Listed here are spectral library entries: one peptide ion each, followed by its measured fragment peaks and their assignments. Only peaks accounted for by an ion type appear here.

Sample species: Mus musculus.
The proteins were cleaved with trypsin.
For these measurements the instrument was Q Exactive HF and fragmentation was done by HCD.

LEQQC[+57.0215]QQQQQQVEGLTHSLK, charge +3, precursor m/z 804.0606
1111.61 (int. 38) (y10)
983.55 (int. 64) (y9)
884.48 (int. 100) (y8)
755.44 (int. 63) (y7)
585.34 (int. 41) (y5)
484.29 (int. 34) (y4)
417.15 (int. 34) (internal-QQC[+57.0215])
385.18 (int. 33) (internal-QQQ)
371.19 (int. 36) (b3)
347.23 (int. 35) (y3)
260.20 (int. 33) (y2)
243.13 (int. 49) (b2)
215.14 (int. 66) (a2)
147.11 (int. 72) (y1)
130.09 (int. 42) (y1-NH3)
129.10 (int. 84) (y1-H2O)
Match confidence: 0.99

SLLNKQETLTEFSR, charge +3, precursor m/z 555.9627
1110.54 (int. 13) (y9)
982.48 (int. 15) (y8)
853.43 (int. 13) (y7)
752.39 (int. 15) (y6)
639.31 (int. 44) (y5)
538.26 (int. 19) (y4)
484.28 (int. 3) (internal-LNKQ)
409.22 (int. 21) (y3)
392.19 (int. 5) (y3-NH3)
262.15 (int. 5) (y2)
245.12 (int. 6) (y2-NH3)
243.14 (int. 6) (internal-NK)
231.10 (int. 7) (internal-ET)
213.09 (int. 4) (internal-ET-H2O)
201.12 (int. 26) (b2)
175.12 (int. 9) (y1)
173.13 (int. 100) (a2)
120.08 (int. 18) (Imm-F)
Match confidence: 0.99

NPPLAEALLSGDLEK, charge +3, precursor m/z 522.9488
806.44 (int. 10) (b8)
761.40 (int. 46) (y7)
693.35 (int. 32) (b7)
676.33 (int. 12) (b7-NH3)
648.32 (int. 100) (y6)
622.32 (int. 11) (b6)
605.29 (int. 9) (b6-NH3)
561.28 (int. 31) (y5)
508.27 (int. 24) (internal-PPLAE)
389.24 (int. 18) (y3)
379.23 (int. 20) (internal-PPLA)
373.17 (int. 29) (internal-LSGD)
308.20 (int. 19) (internal-PPL)
276.15 (int. 24) (y2)
260.09 (int. 37) (internal-SGD)
258.14 (int. 44) (y2-H2O)
243.13 (int. 11) (internal-LE)
229.12 (int. 26) (internal-DL)
215.14 (int. 27) (internal-LE-CO)
212.10 (int. 9) (b2)
211.14 (int. 9) (internal-PL)
201.12 (int. 38) (internal-LS)
184.11 (int. 20) (a2)
183.15 (int. 20) (internal-PL-CO)
173.13 (int. 23) (internal-LS-CO)
147.11 (int. 53) (y1)
130.09 (int. 29) (y1-NH3)
129.10 (int. 69) (y1-H2O)
Match confidence: 0.99